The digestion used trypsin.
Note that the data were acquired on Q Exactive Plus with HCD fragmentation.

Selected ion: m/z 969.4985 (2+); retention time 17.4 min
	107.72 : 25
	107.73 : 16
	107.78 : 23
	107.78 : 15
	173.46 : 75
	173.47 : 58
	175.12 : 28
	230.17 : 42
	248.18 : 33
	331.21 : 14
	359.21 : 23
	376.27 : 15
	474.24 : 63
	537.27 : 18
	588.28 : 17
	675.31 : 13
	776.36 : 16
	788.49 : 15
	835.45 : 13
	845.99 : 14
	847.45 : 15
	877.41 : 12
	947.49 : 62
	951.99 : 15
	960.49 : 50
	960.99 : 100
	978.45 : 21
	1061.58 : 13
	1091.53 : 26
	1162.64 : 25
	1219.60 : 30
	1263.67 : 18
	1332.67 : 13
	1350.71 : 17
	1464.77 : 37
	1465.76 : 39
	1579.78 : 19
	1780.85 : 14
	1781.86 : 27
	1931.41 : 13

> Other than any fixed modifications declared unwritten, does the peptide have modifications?
Yes, this peptide carries a TMT 6/10/11-plex tag on the N-terminus.

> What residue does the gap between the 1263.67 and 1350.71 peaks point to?
The difference is 87.04, which corresponds to serine (S), residue mass 87.03.

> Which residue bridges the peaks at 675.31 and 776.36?
Here the gap is 101.05, a match for threonine (T) with its residue mass of 101.05.

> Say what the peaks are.
y1+ = 175.12, y8+ = 847.45, y10+ = 1061.58, y11+ = 1162.64, y12+ = 1263.67, y13+ = 1350.71, y14+ = 1464.77, y15+ = 1579.78, b1+ = 359.21, b2+ = 474.24, b3+ = 588.28, b4+ = 675.31, b5+ = 776.36, b6+ = 877.41, b7+ = 978.45, b8+ = 1091.53, b9+ = 1219.60, b10+ = 1332.67, a1+ = 331.21, parent-H2O++ = 960.49, parent-NH3++ = 960.99, whole tag = 230.17, y14+ iso1 = 1465.76

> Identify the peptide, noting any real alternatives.
(tmt)-EDNSTTTLQLTSGVSR [confident, 99%]

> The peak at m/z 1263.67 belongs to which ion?
m/z 1263.67 is identified as y12+, representing the last 12 residues (TTTLQLTSGVSR), charge 1+.

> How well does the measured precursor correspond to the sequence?
With a calculated m/z of 969.5025, the error comes to -4.1 ppm.

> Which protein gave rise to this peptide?
Putative GTPase-activating protein (CTHT_0009520, G0S0C4, Chaetomium thermophilum), residues 421 to 436.

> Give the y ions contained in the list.
y1, y8, y10, y11, y12, y13, y14 and y15.